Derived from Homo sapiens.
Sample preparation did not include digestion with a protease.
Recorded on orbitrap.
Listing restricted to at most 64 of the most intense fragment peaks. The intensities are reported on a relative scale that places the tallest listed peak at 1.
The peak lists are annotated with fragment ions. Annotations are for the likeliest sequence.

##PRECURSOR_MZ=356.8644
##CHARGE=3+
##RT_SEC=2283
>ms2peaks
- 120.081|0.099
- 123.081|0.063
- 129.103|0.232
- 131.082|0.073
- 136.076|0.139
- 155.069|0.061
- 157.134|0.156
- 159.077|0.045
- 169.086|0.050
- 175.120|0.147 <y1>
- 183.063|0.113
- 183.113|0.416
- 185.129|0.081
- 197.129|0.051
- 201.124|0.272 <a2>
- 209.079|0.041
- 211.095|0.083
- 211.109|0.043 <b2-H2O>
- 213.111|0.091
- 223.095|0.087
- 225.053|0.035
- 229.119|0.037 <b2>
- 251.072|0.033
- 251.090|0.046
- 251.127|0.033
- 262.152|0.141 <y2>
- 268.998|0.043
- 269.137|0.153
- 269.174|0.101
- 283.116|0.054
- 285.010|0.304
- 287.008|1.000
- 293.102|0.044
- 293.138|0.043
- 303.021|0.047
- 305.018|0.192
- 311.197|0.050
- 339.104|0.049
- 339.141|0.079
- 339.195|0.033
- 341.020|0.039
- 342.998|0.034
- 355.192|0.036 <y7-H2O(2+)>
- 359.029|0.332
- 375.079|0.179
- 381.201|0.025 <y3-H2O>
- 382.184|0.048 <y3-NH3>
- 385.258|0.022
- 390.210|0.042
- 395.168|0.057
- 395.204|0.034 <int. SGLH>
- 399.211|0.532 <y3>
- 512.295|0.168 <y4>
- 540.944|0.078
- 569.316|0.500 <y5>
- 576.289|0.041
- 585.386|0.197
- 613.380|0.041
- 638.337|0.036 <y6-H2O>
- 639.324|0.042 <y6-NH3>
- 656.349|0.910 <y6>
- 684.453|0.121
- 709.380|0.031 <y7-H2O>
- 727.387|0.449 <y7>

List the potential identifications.
EVLASGLHSR
Certainty: 99%